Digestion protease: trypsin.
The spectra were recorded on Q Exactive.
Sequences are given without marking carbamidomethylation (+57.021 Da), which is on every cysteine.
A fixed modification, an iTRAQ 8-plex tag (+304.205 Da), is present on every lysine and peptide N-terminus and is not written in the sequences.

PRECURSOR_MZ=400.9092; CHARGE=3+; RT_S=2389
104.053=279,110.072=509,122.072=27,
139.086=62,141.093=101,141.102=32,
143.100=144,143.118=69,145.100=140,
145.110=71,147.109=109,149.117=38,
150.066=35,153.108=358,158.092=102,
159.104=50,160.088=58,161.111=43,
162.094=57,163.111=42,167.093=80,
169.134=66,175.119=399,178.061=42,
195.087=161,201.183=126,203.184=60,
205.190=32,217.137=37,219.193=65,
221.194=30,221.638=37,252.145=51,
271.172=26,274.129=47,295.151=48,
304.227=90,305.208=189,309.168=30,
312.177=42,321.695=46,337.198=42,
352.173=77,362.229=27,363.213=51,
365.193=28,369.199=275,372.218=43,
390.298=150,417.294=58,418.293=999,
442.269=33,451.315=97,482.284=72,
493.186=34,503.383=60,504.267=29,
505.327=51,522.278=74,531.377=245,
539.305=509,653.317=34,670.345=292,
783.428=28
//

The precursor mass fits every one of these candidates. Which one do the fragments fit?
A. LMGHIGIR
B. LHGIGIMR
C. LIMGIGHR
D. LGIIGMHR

Option C. In terms of matched b and y ions, the counts are 4 for A, 3 for B, 9 for C and 4 for D.

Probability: 0.99
Matched peaks: 175.119 y1 | 312.177 y2 | 369.199 y3 | 482.284 y4 | 539.305 y5 | 670.345 y6 | 783.428 y7 | 418.293 b1 | 531.377 b2 | 158.092 y1-NH3 | 295.151 y2-NH3 | 352.173 y3-NH3 | 522.278 y5-NH3 | 653.317 y6-NH3 | 390.298 a1 | 503.383 a2 | 167.093 internal-GH-CO | 195.087 internal-GH | 365.193 internal-GIGH | 104.053 imm M | 110.072 imm H